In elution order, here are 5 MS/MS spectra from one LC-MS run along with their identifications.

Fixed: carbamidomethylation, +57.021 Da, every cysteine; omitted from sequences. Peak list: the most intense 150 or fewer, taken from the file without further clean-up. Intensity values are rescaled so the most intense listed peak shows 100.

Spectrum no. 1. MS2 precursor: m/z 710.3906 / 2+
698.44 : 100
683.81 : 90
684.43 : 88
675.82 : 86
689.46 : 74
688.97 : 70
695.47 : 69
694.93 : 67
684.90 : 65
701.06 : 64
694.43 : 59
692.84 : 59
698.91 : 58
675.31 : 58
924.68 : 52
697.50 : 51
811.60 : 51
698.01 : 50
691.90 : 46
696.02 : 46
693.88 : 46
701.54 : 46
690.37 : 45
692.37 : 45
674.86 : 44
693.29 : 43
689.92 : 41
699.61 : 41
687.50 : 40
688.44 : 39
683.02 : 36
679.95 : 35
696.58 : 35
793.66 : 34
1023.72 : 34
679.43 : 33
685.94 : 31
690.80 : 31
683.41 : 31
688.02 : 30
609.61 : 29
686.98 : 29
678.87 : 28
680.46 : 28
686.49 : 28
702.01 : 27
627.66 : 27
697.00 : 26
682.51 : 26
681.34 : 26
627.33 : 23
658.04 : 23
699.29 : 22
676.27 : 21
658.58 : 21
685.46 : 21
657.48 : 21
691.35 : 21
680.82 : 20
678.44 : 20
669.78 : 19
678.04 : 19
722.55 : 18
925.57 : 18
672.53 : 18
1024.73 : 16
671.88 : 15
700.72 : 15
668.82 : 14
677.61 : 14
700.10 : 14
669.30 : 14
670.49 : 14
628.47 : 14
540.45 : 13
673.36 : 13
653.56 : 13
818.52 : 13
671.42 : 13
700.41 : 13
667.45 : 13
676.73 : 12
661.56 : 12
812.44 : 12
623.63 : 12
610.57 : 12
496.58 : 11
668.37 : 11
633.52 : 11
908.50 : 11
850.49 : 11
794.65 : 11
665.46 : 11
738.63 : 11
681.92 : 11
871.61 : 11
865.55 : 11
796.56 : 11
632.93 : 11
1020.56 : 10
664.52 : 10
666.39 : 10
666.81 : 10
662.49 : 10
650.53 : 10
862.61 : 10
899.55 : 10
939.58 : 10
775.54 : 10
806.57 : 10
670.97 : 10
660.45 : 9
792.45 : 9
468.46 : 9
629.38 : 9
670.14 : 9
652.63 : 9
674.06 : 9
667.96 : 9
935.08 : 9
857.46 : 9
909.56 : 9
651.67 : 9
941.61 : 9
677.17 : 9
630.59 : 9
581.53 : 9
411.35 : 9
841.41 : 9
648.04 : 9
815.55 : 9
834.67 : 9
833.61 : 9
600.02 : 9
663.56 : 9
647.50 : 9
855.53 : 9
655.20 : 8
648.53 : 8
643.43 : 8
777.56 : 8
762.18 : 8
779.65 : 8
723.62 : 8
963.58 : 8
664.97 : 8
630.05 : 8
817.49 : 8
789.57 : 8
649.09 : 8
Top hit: APEVVLLASEYTK (good, 90%)
Mass error: +0.7 ppm | Bonds covered: 7 of 12 | Measured neutral mass: 1418.767 Da
Ion assignments: 411.35 y3 | 540.45 y4 | 627.33 y5 | 698.44 y6 | 811.60 y7 | 924.68 y8 | 1023.72 y9 | 722.55 b7 | 793.66 b8 | 701.54 parent-18(2+) | 723.62 b7 13C | 794.65 b8 13C | 812.44 y7 13C | 925.57 y8 13C | 1024.73 y9 13C

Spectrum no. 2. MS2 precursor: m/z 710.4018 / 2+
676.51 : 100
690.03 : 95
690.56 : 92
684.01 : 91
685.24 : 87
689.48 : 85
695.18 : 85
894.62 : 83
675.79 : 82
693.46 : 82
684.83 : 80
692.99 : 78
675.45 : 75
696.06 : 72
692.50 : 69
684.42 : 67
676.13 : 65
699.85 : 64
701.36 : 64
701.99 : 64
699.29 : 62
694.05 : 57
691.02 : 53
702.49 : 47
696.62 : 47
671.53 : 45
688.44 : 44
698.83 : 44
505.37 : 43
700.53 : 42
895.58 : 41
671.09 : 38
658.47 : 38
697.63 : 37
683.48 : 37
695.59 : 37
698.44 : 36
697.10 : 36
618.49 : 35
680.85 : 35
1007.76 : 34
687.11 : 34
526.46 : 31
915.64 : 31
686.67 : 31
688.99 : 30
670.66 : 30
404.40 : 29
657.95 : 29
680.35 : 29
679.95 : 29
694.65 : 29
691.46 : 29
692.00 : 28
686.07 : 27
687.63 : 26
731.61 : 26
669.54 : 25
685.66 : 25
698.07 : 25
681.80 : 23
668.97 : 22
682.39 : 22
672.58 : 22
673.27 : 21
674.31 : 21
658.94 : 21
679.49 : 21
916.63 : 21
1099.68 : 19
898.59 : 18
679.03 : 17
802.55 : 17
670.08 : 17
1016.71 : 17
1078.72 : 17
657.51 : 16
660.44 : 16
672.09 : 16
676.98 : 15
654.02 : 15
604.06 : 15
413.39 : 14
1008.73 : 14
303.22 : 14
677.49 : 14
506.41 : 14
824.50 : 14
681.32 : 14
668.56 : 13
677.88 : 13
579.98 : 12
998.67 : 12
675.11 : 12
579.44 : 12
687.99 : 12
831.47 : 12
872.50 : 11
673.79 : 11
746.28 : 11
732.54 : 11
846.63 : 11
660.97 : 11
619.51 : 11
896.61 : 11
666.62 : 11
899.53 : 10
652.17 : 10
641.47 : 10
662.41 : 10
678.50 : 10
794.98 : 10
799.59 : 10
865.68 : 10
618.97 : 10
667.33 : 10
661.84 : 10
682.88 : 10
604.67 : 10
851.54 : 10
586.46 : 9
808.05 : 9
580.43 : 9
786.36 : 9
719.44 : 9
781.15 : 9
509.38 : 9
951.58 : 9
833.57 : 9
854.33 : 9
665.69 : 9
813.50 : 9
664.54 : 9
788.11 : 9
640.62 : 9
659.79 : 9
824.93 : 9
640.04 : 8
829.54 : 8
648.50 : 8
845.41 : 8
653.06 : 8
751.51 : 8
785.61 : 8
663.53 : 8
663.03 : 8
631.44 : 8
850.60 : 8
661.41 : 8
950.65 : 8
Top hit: VNQALYLLTTGAR (firm, 99%)
Mass error: +0.6 ppm | Bonds covered: 8 of 12 | Measured neutral mass: 1418.789 Da
Ion assignments: 303.22 y3 | 404.40 y4 | 505.37 y5 | 618.49 y6 | 894.62 y8 | 1007.76 y9 | 1078.72 y10 | 526.46 b5 | 689.48 b6 | 802.55 b7 | 915.64 b8 | 1016.71 b9 | 701.36 parent-18(2+) | 506.41 y5 13C | 895.58 y8 13C | 916.63 b8 13C | 1008.73 y9 13C

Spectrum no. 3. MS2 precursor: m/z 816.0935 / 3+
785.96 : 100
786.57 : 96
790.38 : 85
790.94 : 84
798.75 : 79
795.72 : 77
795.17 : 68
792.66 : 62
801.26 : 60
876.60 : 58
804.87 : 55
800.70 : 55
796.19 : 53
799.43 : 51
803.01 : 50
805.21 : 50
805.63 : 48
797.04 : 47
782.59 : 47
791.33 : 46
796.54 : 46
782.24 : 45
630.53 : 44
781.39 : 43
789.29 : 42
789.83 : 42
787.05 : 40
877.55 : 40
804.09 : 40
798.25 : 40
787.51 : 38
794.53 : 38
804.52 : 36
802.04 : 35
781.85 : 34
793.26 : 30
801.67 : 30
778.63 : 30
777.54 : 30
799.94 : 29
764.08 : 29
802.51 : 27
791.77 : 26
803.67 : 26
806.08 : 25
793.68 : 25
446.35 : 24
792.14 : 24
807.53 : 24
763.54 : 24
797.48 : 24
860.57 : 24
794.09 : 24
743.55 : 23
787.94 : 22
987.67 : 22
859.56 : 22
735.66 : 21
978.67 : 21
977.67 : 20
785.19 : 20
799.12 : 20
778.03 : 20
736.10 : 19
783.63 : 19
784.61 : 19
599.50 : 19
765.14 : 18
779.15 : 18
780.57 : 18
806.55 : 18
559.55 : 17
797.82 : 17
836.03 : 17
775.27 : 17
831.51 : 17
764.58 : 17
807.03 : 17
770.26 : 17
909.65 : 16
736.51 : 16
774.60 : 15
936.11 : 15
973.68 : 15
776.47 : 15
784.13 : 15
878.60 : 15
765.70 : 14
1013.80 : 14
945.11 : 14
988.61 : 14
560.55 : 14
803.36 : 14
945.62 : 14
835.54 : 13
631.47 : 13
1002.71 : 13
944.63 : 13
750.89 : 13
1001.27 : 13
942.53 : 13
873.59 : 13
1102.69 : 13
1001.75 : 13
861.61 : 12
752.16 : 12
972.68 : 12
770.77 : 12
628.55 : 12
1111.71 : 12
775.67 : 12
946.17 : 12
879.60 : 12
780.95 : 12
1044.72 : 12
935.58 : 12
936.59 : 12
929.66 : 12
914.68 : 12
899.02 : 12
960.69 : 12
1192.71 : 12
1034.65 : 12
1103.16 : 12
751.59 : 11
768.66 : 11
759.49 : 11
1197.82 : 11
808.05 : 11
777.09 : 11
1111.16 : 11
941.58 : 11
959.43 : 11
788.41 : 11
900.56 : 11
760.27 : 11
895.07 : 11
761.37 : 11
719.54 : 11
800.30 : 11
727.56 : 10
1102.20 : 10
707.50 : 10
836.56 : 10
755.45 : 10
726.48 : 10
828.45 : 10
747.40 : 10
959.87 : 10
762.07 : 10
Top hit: LINYCLVTGGTGPLDELAINGQK (good, 90%)
Mass error: +0.5 ppm | Bonds covered: 10 of 22 | Measured neutral mass: 2445.259 Da
Ion assignments: 446.35 y4 | 630.53 y6 | 743.55 y7 | 599.50 y11(2+) | 735.66 y15(2+) | 785.96 y16(2+) | 835.54 y17(2+) | 876.60 b7 | 1034.65 b9 | 1192.71 b11 | 944.63 b18(2+) | 631.47 y6 13C | 877.55 b7 13C

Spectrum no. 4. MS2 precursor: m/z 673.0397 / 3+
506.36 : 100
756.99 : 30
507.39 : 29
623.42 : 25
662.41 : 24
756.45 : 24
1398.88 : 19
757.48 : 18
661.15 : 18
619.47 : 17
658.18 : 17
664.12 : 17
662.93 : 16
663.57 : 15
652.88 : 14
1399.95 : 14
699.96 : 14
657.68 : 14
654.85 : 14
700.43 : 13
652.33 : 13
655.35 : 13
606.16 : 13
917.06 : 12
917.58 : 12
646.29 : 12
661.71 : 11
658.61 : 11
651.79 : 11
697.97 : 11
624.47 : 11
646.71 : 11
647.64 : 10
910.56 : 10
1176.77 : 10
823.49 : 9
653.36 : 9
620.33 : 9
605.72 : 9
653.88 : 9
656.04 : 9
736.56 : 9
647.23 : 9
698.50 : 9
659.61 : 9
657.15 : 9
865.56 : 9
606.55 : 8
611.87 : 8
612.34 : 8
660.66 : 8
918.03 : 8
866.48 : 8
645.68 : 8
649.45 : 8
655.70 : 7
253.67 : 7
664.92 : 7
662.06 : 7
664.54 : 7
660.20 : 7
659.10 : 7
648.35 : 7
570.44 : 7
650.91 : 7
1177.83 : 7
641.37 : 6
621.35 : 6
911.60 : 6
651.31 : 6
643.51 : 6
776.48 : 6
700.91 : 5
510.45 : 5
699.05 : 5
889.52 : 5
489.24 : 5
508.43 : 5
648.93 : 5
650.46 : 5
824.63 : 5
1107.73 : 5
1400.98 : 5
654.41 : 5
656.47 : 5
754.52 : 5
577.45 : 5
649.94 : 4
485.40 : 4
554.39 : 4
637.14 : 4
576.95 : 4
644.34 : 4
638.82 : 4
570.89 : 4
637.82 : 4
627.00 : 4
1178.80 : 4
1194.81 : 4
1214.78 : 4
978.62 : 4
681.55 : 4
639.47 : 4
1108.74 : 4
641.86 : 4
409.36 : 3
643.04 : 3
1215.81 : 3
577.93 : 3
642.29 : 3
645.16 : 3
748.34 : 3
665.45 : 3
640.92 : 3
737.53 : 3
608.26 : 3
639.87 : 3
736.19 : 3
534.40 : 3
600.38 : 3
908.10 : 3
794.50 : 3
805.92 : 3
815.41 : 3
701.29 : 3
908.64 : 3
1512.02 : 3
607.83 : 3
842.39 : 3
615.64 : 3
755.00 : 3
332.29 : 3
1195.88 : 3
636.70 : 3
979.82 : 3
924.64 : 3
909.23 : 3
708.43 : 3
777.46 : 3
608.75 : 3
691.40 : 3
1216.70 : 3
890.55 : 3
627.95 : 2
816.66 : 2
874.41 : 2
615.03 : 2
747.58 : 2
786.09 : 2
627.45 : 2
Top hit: LAPEVILELESFGLPFSR (firm, 99%)
Mass error: +2.0 ppm | Bonds covered: 11 of 17 | Measured neutral mass: 2016.097 Da
Ion assignments: 409.36 y3 | 506.36 y4 | 619.47 y5 | 823.49 y7 | 910.56 y8 | 697.97 y12(2+) | 917.06 y16(2+) | 510.45 b5 | 623.42 b6 | 736.56 b7 | 865.56 b8 | 978.62 b9 | 1107.73 b10 | 1194.81 b11 | 1398.88 b13 | 699.96 b13(2+) | 1512.02 b14 | 756.45 b14(2+) | 1176.77 b11-18 | 662.41 b12-18(2+) | 507.39 y4 13C | 620.33 y5 13C | 624.47 b6 13C | 737.53 b7 13C | 824.63 y7 13C | 911.60 y8 13C | 1108.74 b10 13C | 1177.83 b11-18 13C | 1195.88 b11 13C | 1399.95 b13 13C

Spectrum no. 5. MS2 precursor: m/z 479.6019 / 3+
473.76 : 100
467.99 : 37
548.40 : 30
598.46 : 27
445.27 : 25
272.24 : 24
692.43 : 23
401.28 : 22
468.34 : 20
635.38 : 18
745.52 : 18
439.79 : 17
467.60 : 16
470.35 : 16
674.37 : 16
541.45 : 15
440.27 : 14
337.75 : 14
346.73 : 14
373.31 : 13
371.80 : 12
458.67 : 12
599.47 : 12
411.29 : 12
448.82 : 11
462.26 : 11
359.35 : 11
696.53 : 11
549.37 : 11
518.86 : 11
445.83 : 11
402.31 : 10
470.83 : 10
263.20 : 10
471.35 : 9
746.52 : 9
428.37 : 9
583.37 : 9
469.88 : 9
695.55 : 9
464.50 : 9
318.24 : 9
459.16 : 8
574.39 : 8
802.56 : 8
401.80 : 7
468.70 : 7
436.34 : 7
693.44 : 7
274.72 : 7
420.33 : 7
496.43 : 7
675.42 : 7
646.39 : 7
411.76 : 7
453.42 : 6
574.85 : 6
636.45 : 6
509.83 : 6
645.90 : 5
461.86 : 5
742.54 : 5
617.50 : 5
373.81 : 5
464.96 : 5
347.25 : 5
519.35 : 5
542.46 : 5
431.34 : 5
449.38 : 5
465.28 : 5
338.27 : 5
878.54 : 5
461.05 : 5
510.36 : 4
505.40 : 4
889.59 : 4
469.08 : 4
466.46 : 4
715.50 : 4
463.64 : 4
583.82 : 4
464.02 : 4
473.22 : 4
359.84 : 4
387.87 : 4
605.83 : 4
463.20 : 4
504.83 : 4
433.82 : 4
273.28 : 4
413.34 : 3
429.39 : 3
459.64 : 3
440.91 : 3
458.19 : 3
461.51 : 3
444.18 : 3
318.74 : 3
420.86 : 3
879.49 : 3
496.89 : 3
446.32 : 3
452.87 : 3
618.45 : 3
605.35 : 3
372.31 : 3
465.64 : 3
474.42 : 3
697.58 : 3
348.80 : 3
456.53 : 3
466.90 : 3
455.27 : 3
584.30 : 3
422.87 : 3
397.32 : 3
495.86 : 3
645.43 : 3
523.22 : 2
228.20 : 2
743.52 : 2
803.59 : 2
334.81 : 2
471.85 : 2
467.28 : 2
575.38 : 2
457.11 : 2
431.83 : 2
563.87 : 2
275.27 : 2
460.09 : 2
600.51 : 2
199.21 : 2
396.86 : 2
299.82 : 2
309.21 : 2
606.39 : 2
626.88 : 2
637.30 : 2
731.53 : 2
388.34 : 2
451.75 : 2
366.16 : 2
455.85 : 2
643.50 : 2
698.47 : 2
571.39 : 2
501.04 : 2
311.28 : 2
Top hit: KVSILGFGSFEPR (firm, 99%)
Mass error: +1.1 ppm | Bonds covered: 9 of 12 | Measured neutral mass: 1435.784 Da
Ion assignments: 272.24 y2 | 401.28 y3 | 548.40 y4 | 635.38 y5 | 318.24 y5(2+) | 692.43 y6 | 346.73 y6(2+) | 448.82 y8(2+) | 228.20 b2 | 428.37 b4 | 541.45 b5 | 598.46 b6 | 745.52 b7 | 373.31 b7(2+) | 802.56 b8 | 889.59 b9 | 445.27 b9(2+) | 518.86 b10(2+) | 583.37 b11(2+) | 411.29 b4-17 or y7-18(2+) | 473.76 parent-18(3+) | 429.39 b4 13C | 542.46 b5 13C | 549.37 y4 13C | 599.47 b6 13C | 636.45 y5 13C | 693.44 y6 13C | 746.52 b7 13C | 803.59 b8 13C

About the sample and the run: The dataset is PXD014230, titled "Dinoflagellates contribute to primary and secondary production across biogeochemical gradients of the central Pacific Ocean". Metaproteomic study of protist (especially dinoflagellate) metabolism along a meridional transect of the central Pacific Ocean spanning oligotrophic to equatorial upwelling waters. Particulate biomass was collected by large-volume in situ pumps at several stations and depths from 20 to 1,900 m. Conditions of this sample: organism: marine plankton community; material: particulate biomass on filter; setting: 300 m depth; station: 5. Proteins were subjected to digestion with trypsin. Tandem mass spectra were obtained on Orbitrap Fusion. Fragments were measured at unit resolution, so match them within 0.5 m/z.